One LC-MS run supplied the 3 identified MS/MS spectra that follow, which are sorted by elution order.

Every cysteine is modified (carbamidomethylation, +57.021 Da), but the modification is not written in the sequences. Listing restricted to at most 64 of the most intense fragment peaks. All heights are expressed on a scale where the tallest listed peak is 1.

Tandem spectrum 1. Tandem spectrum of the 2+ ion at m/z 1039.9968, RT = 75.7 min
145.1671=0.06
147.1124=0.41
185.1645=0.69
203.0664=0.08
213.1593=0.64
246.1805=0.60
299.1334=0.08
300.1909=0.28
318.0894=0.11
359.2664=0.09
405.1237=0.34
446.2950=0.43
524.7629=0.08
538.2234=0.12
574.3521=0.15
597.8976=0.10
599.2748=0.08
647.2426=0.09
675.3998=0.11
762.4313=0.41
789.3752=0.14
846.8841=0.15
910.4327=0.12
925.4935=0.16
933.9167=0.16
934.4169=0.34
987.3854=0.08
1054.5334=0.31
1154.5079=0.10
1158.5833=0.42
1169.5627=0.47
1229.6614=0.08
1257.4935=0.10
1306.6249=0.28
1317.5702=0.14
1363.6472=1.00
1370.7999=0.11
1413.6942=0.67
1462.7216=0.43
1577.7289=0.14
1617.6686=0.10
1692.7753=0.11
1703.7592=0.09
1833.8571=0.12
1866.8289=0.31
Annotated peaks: 1363.65 (y(12)+) | 185.16 (a(2)+) | 213.16 (b(2)+) | 246.18 (y(2)+) | 1169.56 (y(10)+) | 1462.72 (y(13)+) | 446.30 (y(4)+) | 762.43 (y(7)+) | 147.11 (y(1)+) | 405.12 (int SSN(+0.98)D) | 934.42 (y(17)++ 13C) | 1866.83 (y(17)+) | 1054.53 (y(9)+) | 1306.62 (y(11)+) | 300.19 (b(3)+) | 925.49 (y(8)+) | 933.92 (y(17)++) | 846.88 (y(15)++) | 574.35 (y(5)+) | 789.38 (y(14)++) | 1317.57 (b(12)+) | 1577.73 (y(14)+) | 910.43 (b(9)+) | 1692.78 (y(15)+) | 675.40 (y(6)+) | 318.09 (int SN(+0.98)D) | 1154.51 (b(11)+) | 359.27 (y(3)+) | 599.27 (b(6)-H2O+) | 203.07 (int SN(+0.98))
Proposed sequence: IVSSN(+0.98)DVGHDEYSTQSLVK
Estimated probability: 99%
Alternatives: none close
Stretches of unproven order: I1-V2

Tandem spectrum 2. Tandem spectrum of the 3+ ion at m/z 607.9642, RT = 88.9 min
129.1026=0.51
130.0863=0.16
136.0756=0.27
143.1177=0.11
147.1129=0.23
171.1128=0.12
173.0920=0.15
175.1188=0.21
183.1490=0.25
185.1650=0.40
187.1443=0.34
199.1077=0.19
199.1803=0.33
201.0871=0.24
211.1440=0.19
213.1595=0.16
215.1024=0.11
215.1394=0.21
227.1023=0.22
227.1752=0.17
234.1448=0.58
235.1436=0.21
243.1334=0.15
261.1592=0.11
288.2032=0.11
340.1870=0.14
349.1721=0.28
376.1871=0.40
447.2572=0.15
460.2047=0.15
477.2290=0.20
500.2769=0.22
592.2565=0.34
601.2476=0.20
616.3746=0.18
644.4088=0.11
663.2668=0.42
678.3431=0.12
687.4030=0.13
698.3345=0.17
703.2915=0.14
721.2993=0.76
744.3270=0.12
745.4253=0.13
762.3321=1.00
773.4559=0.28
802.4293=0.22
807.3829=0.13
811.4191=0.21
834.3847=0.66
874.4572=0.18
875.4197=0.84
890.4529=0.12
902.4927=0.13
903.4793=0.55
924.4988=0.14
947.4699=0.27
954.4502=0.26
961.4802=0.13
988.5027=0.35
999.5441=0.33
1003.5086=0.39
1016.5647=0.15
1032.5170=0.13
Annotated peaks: 762.33 (b(6)+) | 875.42 (b(7)+) | 721.30 (y(6)+) | 834.38 (y(7)+) | 234.14 (y(2)+) | 129.10 (y(1)-H2O+) | 663.27 (b(5)+) | 988.50 (b(8)+) | 592.26 (y(5)+) | 349.17 (y(3)+) | 947.47 (y(8)+) | 147.11 (y(1)+) | 811.42 (b(7)-CH4SO+) | 477.23 (y(4)+) | 698.33 (b(6)-CH4SO+) | 130.09 (y(1)-NH3+) | 460.20 (y(4)-NH3+) | 924.50 (b(8)-CH4SO+) | 703.29 (y(6)-H2O+) | 744.33 (b(6)-H2O+)
Proposed sequence: KM(+15.99)EEEVLLLEDQN(+0.98)SK
Estimated probability: 98%
Alternatives: none close
Stretches of unproven order: K1-E5

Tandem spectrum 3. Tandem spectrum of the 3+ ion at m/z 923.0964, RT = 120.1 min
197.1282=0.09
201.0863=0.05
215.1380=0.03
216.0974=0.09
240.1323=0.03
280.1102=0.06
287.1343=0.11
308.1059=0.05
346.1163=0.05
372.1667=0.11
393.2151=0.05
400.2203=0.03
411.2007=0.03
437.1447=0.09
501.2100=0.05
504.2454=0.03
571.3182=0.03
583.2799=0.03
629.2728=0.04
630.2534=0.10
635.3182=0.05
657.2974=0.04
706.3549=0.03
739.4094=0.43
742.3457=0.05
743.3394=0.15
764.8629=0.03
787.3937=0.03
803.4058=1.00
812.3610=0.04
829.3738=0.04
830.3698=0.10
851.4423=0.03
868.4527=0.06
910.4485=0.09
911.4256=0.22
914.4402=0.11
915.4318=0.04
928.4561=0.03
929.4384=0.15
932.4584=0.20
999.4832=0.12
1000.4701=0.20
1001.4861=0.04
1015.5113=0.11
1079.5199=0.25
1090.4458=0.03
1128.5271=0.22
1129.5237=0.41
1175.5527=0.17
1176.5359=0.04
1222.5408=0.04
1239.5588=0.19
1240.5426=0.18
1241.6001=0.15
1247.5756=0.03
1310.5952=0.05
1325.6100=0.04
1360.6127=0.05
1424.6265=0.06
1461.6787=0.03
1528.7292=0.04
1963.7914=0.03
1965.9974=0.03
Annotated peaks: 803.41 (y(7)+) | 739.41 (y(7)-CH4SO+) | 1129.52 (b(10)+) | 1079.52 (y(9)+) | 911.43 (b(8)-H2O+) | 1000.47 (b(9)+) | 932.46 (y(8)+) | 1239.56 (y(10)+) | 1175.55 (y(10)-CH4SO+) | 929.44 (b(8)+) | 743.34 (b(6)+) | 372.17 (b(3)+) | 287.13 (int TNA) | 914.44 (y(8)-H2O+) | 830.37 (b(7)+) | 630.25 (b(5)+) | 197.13 (int IT-H2O) | 216.10 (int TN) | 868.45 (y(8)-CH4SO+) | 280.11 (int CF-CO) | 1424.63 (y(12)+) | 201.09 (int AE) | 393.22 (y(3)+) | 308.11 (int CF) | 501.21 (b(4)+) | 635.32 (y(5)+) | 1310.60 (y(11)+) | 346.12 (int NAC) | 1528.73 (b(14)+) | 915.43 (y(8)-NH3+) | 812.36 (b(7)-H2O+) | 1222.54 (y(10)-NH3+) | 706.35 (y(6)+) | 411.20 (int PANQ) | 215.14 (int IT) | 1461.68 (y(13)-CH4SO+) | 400.22 (int ITNA) | 764.86 (b(14)++) | 571.32 (y(5)-CH4SO+) | 504.25 (y(4)-NH3+)
Proposed sequence: AYHEQ(+0.98)LSVAEITNACFEPANQM(+15.99)VK
Estimated probability: 98%
Alternatives: none close
Stretches of unproven order: A1-H3, I11-T12, N20-Q21, M22-K24

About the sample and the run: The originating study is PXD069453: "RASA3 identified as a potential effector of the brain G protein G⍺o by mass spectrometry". Taxon: Mus musculus. The digestion used trypsin. Spectra were acquired by HCD fragmentation; the instrument was Q Exactive Plus.